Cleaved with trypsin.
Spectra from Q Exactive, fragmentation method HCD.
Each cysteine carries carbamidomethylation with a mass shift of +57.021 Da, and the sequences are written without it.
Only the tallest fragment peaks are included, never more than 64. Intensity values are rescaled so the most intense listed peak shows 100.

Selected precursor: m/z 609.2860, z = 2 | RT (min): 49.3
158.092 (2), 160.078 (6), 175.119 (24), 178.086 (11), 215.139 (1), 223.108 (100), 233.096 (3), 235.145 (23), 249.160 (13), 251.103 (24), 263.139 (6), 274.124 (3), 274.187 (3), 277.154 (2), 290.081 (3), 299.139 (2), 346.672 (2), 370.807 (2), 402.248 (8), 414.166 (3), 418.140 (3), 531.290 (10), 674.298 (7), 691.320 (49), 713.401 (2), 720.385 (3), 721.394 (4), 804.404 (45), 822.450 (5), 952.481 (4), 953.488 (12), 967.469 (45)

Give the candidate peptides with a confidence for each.
SYYLCEQVR
Confidence: 0.99
Other candidates: none

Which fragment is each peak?
m/z 158.092: y1-NH3
m/z 175.119: y1
m/z 223.108: a2
m/z 233.096: b2-H2O
m/z 249.160: internal YL-CO
m/z 251.103: b2
m/z 274.124: internal LC
m/z 274.187: y2
m/z 277.154: internal YL
m/z 290.081: internal CE
m/z 402.248: y3
m/z 414.166: b3
m/z 418.140: internal CEQ
m/z 531.290: y4
m/z 674.298: y5-NH3
m/z 691.320: y5
m/z 804.404: y6
m/z 967.469: y7

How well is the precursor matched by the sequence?
Using the theoretical m/z of 609.2846, one obtains an error of +2.3 ppm.